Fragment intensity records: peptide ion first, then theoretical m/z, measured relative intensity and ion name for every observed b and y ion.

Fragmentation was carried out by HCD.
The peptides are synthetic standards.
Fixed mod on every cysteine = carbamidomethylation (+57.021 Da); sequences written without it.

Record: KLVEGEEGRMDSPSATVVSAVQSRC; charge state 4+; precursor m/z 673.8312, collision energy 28
(179.0485) 100 [y1]
(242.1863) 3 [b2]
(275.6237) 2 [y4++]
(325.1580) 6 [y5++]
(335.1496) 3 [y2]
(404.1925) 3 [y7++]
(422.1816) 19 [y3]
(550.2402) 30 [y4]
(563.2700) 5 [b16+++]
(629.3157) 3 [b18+++]
(649.3086) 40 [y5]
(656.3614) 5 [b6]
(658.3264) 7 [b19+++]
(666.3167) 6 [b12++]
(720.3458) 20 [y6]
(758.3590) 9 [b14++]
(785.4039) 3 [b7]
(793.8776) 22 [b15++]
(807.3777) 49 [y7]
(838.7587) 6 [b24+++]
(844.4014) 47 [b16++]
(893.9356) 33 [b17++]
(906.4462) 22 [y8]
(943.4698) 8 [b18++]
(986.9858) 5 [b19++]

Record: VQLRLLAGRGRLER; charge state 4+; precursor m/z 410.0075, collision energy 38
(175.1190) 100 [y1]
(228.1343) 12 [b2]
(249.1634) 3 [b4++]
(281.8351) 2 [y7+++]
(287.1770) 1 [y4++]
(304.1616) 7 [y2]
(305.5141) 3 [y8+++]
(315.6877) 8 [y5++]
(343.2088) 6 [y9+++]
(380.9035) 13 [y10+++]
(393.7383) 2 [y6++]
(417.2456) 14 [y3]
(422.2490) 6 [y7++]
(432.9372) 4 [y11+++]
(457.7676) 10 [y8++]
(470.6319) 29 [y12+++]
(488.3037) 12 [b13+++]
(497.3195) 10 [b4]
(513.3181) 69 [y13+++]
(514.3096) 14 [y9++]
(532.8380) 1 [b10++]
(570.8516) 12 [y10++]
(573.3467) 2 [y4]
(630.3682) 3 [y5]
(731.9519) 2 [b13++]

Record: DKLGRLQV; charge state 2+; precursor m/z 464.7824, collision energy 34
(118.0863) 7 [y1]
(244.1292) 27 [b2]
(246.1448) 2 [y2]
(285.6715) 1 [b5++]
(342.2136) 2 [b6++]
(343.2214) 1 [y6++]
(357.2133) 9 [b3]
(359.2289) 1 [y3]
(406.2429) 8 [b7++]
(407.2689) 19 [y7++]
(515.3300) 2 [y4]
(570.3358) 3 [b5]
(572.3515) 63 [y5]
(683.4199) 2 [b6]
(685.4355) 100 [y6]
(811.4785) 2 [b7]
(813.5305) 1 [y7]

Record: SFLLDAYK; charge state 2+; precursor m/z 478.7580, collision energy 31
(147.1128) 13 [y1]
(235.1077) 65 [b2]
(305.1658) 1 [y5++]
(310.1761) 30 [y2]
(348.1918) 10 [b3]
(361.7078) 1 [y6++]
(381.2133) 28 [y3]
(461.2758) 1 [b4]
(496.2402) 35 [y4]
(576.3028) 4 [b5]
(609.3243) 59 [y5]
(647.3399) 1 [b6]
(722.4083) 100 [y6]
(869.4767) 3 [y7]

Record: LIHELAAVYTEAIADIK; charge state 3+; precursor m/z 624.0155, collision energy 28
(147.1128) 12 [y1]
(227.1754) 4 [b2]
(260.1969) 41 [y2]
(339.2027) 2 [b6++]
(364.2343) 6 [b3]
(374.7213) 4 [b7++]
(375.2238) 17 [y3]
(424.2554) 7 [b8++]
(430.7398) 10 [y8++]
(446.2609) 27 [y4]
(493.2769) 8 [b4]
(505.7871) 5 [b9++]
(512.2715) 9 [y9++]
(556.3110) 10 [b10++]
(559.3450) 38 [y5]
(606.3610) 12 [b5]
(620.8323) 5 [b11++]
(630.3821) 81 [y6]
(656.3508) 4 [b12++]
(677.3981) 25 [b6]
(748.4352) 100 [b7]
(759.4247) 67 [y7]
(822.4356) 1 [y15++]
(847.5036) 88 [b8]
(860.4724) 76 [y8]
(862.4669) 5 [b16++]
(1010.5670) 18 [b9]
(1023.5357) 36 [y9]
(1111.6146) 2 [b10]
(1122.6041) 1 [y10]
(1311.6943) 3 [b12]